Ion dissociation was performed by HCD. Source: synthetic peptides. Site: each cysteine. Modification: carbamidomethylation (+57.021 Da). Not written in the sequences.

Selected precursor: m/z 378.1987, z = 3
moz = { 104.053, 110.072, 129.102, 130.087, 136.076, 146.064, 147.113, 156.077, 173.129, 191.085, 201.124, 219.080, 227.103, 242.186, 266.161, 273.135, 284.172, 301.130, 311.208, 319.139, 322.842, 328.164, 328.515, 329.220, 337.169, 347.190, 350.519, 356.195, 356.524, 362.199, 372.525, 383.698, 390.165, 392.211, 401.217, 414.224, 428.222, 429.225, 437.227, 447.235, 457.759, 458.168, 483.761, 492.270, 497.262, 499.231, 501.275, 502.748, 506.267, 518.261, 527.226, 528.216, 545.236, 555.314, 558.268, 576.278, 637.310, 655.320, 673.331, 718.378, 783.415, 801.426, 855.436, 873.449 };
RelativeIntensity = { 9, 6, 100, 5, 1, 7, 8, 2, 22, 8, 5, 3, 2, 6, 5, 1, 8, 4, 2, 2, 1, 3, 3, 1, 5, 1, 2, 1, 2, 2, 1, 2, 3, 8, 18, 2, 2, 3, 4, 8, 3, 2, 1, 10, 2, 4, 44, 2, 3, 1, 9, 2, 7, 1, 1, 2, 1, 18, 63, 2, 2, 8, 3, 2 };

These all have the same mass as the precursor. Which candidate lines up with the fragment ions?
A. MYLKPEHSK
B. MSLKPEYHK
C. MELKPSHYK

The answer is B.

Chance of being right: 0.99
Labelled peaks:
147.113  y(1) +K
284.172  y(2) +H
447.235  y(3) +Y
576.278  y(4) +E
673.331  y(5) +P
337.169  y(5)(2+)
801.426  y(6) +K
401.217  y(6)(2+)
457.759  y(7)(2+) +L
501.275  y(8)(2+) +S
219.080  b(2) +MS
129.102  y(1)-H2O
130.087  y(1)-NH3
266.161  y(2)-H2O
429.225  y(3)-H2O
558.268  y(4)-H2O
655.320  y(5)-H2O
328.164  y(5)-H2O(2+)
783.415  y(6)-H2O
392.211  y(6)-H2O(2+)
492.270  y(8)-H2O(2+)
191.085  a(2)
372.525  p-NH3(3+)
173.129  internal SL-CO
201.124  internal SL
227.103  internal PE
242.186  internal LK
273.135  internal YH-CO
301.130  internal YH
311.208  internal SLK-H2O
329.220  internal SLK
390.165  internal PEY
518.261  internal KPEY
527.226  internal PEYH
104.053  Imm-M
110.072  Imm-H
136.076  Imm-Y